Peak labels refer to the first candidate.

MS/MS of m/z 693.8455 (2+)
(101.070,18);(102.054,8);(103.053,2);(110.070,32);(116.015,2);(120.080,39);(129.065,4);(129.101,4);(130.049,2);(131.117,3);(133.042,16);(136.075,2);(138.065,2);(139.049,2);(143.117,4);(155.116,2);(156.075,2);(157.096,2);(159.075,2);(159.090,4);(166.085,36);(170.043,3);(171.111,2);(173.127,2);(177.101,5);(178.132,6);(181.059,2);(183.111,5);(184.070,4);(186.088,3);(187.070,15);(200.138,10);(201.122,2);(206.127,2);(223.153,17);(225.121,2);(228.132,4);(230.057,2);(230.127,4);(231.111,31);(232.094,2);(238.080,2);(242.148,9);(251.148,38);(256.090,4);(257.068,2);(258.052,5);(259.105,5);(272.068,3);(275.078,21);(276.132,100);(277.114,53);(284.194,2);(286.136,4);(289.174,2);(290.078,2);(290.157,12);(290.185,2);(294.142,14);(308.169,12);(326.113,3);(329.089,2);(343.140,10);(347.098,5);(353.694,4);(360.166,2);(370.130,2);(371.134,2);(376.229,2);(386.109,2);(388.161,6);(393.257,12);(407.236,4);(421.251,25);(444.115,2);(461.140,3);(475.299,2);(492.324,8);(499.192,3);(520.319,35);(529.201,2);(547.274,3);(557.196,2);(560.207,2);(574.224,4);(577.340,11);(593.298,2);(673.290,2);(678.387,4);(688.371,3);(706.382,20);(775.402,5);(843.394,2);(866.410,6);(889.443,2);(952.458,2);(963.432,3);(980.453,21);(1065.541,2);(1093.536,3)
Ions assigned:
101.070,immonium Q
102.054,immonium E
110.070,immonium H
120.080,immonium F
129.101,VG-CO internal
133.042,immonium C(cam)
143.117,LG-CO internal
157.096,VG internal
159.075,GE-CO internal
166.085,y1
171.111,LG internal
187.070,GE internal
200.138,NI-CO internal
223.153,a2
228.132,NI internal
242.148,IQ internal
251.148,b2
272.068,EC[Carbamidomethyl]-H2O internal
275.078,C[Carbamidomethyl]N internal
276.132,y2-H2O
277.114,y2-NH3
284.194,LGI internal
286.136,VGE internal
289.174,b6 2+
290.078,EC[Carbamidomethyl] internal
290.157,b3-H2O
294.142,y2
308.169,b3
329.089,GEC[Carbamidomethyl]-H2O internal
347.098,GEC[Carbamidomethyl] internal
353.694,b7 2+
388.161,C[Carbamidomethyl]NI internal
393.257,a4
421.251,b4
461.140,GEC[Carbamidomethyl]N internal
492.324,a5
520.319,b5
547.274,b10 2+
577.340,b6
678.387,a7
688.371,b7-H2O
706.382,b7
866.410,b8
952.458,a9
963.432,b9-NH3
980.453,b9
1065.541,a10
1093.536,b10
Proposed sequence: HLGIVGEC[Carbamidomethyl]NIQF
Confidence: secure
Other candidates: none close
Mods: carbamidomethylation on C8
Molecular formula: C61H95N17O18S
Error: +0.2 ppm
Share of listed intensity explained: 79%
Neutral mass: 1385.676 Da
Residues whose order the peaks leave open: H1-L2

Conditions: Experimental condition: genotype: wild type. The peptides result from digestion with trypsin. The experiment used HCD for fragmentation.